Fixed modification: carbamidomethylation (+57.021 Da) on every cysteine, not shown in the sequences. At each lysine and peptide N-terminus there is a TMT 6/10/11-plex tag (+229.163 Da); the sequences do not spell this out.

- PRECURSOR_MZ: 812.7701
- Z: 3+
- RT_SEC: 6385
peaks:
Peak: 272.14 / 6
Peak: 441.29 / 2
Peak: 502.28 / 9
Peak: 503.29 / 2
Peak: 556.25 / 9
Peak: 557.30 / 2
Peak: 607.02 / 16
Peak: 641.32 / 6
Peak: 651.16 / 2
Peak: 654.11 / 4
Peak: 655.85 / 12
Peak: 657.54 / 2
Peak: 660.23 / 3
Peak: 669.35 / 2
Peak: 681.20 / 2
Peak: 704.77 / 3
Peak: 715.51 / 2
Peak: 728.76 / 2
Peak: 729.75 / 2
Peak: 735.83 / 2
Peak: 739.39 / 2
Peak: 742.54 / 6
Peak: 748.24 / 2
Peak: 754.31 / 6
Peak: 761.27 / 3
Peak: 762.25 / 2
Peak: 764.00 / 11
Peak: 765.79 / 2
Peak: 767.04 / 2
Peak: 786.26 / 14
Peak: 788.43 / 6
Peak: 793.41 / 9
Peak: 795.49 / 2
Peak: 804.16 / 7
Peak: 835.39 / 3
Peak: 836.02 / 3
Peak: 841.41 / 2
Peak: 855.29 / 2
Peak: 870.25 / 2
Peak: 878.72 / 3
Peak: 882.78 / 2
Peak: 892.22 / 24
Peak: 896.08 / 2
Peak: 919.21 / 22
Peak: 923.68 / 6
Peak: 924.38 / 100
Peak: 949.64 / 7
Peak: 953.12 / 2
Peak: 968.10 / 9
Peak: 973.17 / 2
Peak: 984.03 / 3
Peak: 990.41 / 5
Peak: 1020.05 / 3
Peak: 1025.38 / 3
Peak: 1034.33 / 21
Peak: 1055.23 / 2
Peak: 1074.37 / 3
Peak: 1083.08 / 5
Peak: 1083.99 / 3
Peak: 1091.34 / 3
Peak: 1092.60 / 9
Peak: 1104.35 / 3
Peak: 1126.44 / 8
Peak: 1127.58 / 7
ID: AAS[Phospho]DIWKPVLSIDTEPR (prob. 99%)
PTMs: phosphorylation on S3; Elemental formula: C101[13C]8H177N24[15N]2O34P; Backbone bonds with an ion: 7 of 16; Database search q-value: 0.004; From protein: Chromosome alignment-maintaining phosphoprotein 1 (CHAMP1, Q96JM3); Position in protein: 510-526; Organism: Homo sapiens; Observed mass: 2435.288 Da
Ion assignments: y13 2+ = 892.22, b13-H3PO4 2+ = 919.21, b15-H3PO4 2+ = 1034.33, b7-H3PO4 2+ = 607.02, b7 2+ or b8-H3PO4 2+ = 655.85, b13 2+ = 968.10, y4 = 502.28, b4-H3PO4 = 556.25, y10 = 1126.44, y14 2+ = 949.64, y2 = 272.14, y11 2+ = 742.54, b4 = 654.11, y15-H3PO4 2+ = 984.03, y12 2+ = 835.39, b6-H3PO4 = 855.29, b5-H3PO4 = 669.35, b3-H3PO4 = 441.29, b4-H3PO4 iso1 = 557.30, y4 iso1 = 503.29

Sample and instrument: Species sampled: Homo sapiens. The sample: strain: HEK293T; material: cells; extract: phosphopeptide enrichment (Fe-NTA); fraction: 1. Enzyme: trypsin. The spectra come from Orbitrap Fusion Lumos, and fragmentation was by CID. Low-resolution MS/MS; allow 0.5 m/z on fragment masses.